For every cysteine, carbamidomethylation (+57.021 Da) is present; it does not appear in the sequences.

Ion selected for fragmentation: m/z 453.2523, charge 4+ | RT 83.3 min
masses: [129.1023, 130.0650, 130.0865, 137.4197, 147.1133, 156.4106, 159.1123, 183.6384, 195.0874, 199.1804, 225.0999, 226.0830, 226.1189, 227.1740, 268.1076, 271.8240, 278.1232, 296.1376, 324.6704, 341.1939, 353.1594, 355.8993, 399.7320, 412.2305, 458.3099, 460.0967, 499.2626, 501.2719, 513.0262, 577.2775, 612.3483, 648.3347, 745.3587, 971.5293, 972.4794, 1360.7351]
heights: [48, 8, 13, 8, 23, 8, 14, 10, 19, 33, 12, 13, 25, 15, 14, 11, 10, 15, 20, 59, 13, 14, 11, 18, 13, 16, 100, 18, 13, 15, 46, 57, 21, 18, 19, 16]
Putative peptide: ILKMLEDQNLISAHGK
Confidence in the match: very likely
Close rivals: none found
Explained intensity: 55%
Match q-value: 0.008
Assignments: 129.1023 y1-18, 130.0865 y1-17, 147.1133 y1, 195.0874 int. HG, 199.1804 a2, 227.1740 b2, 278.1232 int. SAH-18, 296.1376 int. SAH, 341.1939 y3, 353.1594 int. SAHG, 412.2305 y4, 499.2626 y5, 612.3483 y6, 971.5293 b8

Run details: Enzyme used for proteolysis: trypsin. Instrument and fragmentation method: Q Exactive, HCD.